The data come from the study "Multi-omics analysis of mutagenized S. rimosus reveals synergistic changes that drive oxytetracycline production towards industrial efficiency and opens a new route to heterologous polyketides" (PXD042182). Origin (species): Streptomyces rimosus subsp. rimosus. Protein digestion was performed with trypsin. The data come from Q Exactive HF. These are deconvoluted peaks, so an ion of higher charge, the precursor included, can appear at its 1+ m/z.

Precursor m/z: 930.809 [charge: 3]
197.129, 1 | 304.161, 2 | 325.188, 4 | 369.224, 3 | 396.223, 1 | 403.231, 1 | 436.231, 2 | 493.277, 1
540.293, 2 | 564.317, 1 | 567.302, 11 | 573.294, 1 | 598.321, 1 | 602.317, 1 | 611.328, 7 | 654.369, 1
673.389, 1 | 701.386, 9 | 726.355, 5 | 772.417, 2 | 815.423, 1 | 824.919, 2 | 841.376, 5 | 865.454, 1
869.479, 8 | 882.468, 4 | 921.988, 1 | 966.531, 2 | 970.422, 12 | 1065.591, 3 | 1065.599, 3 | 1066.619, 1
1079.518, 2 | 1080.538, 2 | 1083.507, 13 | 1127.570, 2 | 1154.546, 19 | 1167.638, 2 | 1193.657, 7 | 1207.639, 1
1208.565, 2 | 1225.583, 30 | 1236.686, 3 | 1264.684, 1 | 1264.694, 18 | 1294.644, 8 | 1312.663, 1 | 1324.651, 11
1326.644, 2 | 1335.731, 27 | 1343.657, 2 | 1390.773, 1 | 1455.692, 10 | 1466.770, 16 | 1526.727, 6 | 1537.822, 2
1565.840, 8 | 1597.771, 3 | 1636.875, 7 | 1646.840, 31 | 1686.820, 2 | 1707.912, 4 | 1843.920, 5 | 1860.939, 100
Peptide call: KHAGHAVPAPVQAAMVAALEDDAHVER
Confidence in the match: 99%
Calculated monoisotopic mass: 2789.4031 Da
Backbone bonds with an ion: 19 of 26
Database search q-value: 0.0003
Protein's organism: Streptomyces rimosus
Neutral mass: 2789.405 Da
Residues whose order the peaks leave open: K1-A6, P8-A9, E26-R27
Explained peaks:
* 304.161 = y_2
* 403.231 = y_3
* 540.293 = y_4
* 611.328 = y_5
* 726.355 = y_6
* 841.376 = y_7
* 970.422 = y_8
* 1083.507 = y_9
* 1154.546 = y_10
* 1225.583 = y_11
* 1324.651 = y_12
* 1455.692 = y_13
* 1526.727 = y_14
* 1597.771 = y_15
* 602.317 = b_6
* 701.386 = b_7
* 869.479 = b_9
* 966.531 = b_10
* 1065.599 = b_11
* 1193.657 = b_12
* 1264.694 = b_13
* 1335.731 = b_14
* 1466.770 = b_15
* 1565.840 = b_16
* 1636.875 = b_17
* 1707.912 = b_18
* 1208.565 = y_11-NH3
* 673.389 = a_7
* 197.129 = internal-VP
* 325.188 = internal-PVQ
* 396.223 = internal-APVQ
* 493.277 = internal-PAPVQ
* 564.317 = internal-PAPVQA